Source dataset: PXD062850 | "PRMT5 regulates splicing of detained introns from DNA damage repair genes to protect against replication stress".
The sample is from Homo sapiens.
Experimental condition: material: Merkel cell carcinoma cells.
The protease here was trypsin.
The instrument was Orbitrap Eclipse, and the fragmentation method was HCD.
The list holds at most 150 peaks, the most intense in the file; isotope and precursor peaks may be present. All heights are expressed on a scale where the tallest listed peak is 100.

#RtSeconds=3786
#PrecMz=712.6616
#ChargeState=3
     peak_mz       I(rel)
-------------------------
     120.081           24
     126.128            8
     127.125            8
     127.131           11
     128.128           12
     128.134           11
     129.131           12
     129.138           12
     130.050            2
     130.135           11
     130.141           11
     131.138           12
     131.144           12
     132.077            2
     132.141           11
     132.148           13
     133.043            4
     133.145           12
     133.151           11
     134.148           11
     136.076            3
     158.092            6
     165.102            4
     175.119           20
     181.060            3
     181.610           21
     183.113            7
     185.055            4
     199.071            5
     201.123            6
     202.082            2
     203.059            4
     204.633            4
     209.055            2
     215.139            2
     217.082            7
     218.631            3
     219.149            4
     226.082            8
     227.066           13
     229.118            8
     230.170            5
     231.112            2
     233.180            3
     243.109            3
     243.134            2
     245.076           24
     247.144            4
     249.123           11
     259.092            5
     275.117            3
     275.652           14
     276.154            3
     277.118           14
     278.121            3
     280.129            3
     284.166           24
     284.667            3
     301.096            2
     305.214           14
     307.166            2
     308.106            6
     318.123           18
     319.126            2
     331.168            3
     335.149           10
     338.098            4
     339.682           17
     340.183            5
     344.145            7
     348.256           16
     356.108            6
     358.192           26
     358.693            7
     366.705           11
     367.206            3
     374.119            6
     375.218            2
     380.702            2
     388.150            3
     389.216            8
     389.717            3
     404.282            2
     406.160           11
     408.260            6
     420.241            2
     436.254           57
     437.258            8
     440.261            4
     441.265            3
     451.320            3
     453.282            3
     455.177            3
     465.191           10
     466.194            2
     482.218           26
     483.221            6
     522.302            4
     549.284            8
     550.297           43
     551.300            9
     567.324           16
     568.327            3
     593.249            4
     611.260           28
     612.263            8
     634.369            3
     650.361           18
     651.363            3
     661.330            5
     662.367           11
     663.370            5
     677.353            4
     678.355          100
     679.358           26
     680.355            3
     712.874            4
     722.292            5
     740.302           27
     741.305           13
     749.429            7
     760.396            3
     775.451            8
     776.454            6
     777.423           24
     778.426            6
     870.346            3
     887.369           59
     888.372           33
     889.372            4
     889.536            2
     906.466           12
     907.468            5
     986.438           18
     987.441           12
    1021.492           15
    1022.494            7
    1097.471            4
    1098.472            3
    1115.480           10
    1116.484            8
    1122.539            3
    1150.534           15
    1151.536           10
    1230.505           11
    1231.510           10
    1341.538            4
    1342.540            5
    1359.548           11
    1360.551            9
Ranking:
#1 [+304.2071]-MNQVEDEVFEEFC[+57.0215]R (firm, 99%)
PTMs: a TMTpro tag on the N-terminus and carbamidomethylation on C13
Molecular formula: C85[13C]7H139N21[15N]2O31S2
Precursor mass error: +0.3 ppm
Explained intensity: 77%
Bonds covered: 13 of 13
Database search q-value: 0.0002
Taxon: Homo sapiens
Measured neutral mass: 2134.963 Da
Stretches of unproven order: none
Peak labels: 120.081 is F immonium, 126.128 is tag reporter, 127.125 is tag reporter, 127.131 is tag reporter, 128.128 is tag reporter, 128.134 is tag reporter, 129.131 is tag reporter, 129.138 is tag reporter, 130.135 is tag reporter, 130.141 is tag reporter, 131.138 is tag reporter, 131.144 is tag reporter, 132.141 is tag reporter, 132.148 is tag reporter, 133.043 is C(cam) immonium, 133.145 is tag reporter, 133.151 is tag reporter, 134.148 is tag reporter, 158.092 is y1-NH3, 175.119 is y1, 201.123 is internal VE-CO, 217.082 is internal ED-CO, 219.149 is internal VF-CO, 227.066 is internal ED-H2O, 229.118 is internal VE, 243.109 is internal NQ, 245.076 is internal ED, 247.144 is internal VF, 249.123 is internal FE-CO, 259.092 is internal EE, 277.118 is internal FE, 278.121 is internal FE iso1, 305.214 is intact tag, 308.106 is internal FC[+57.0215], 318.123 is y2-NH3, 319.126 is y2-NH3 iso1, 335.149 is y2, 344.145 is internal VED, 356.108 is internal EDE-H2O, 374.119 is internal EDE, 388.150 is internal FEE-H2O, 406.160 is internal FEE, 408.260 is a1, 436.254 is b1, 437.258 is b1 iso1, 465.191 is y3-NH3, 466.194 is y3-NH3 iso1, 482.218 is y3, 483.221 is y3 iso1, 522.302 is a2, 550.297 is b2, 551.300 is b2 iso1, 593.249 is y4-H2O, 611.260 is y4, 612.263 is y4 iso1, 650.361 is a3, 651.363 is a3 iso1, 661.330 is b3-NH3, 678.355 is b3, 679.358 is b3 iso1, 722.292 is y5-H2O, 740.302 is y5, 741.305 is y5 iso1, 749.429 is a4, 760.396 is b4-NH3, 777.423 is b4, 778.426 is b4 iso1, 870.346 is y6-NH3, 887.369 is y6, 888.372 is y6 iso1, 889.372 is y6 iso2, 906.466 is b5, 907.468 is b5 iso1, 986.438 is y7, 987.441 is y7 iso1, 1021.492 is b6, 1022.494 is b6 iso1, 1097.471 is y8-H2O, 1098.472 is y8-H2O iso1, 1115.480 is y8, 1116.484 is y8 iso1, 1122.539 is a7, 1150.534 is b7, 1151.536 is b7 iso1, 1230.505 is y9, 1231.510 is y9 iso1, 1341.538 is y10-H2O, 1342.540 is y10-H2O iso1, 1359.548 is y10, 1360.551 is y10 iso1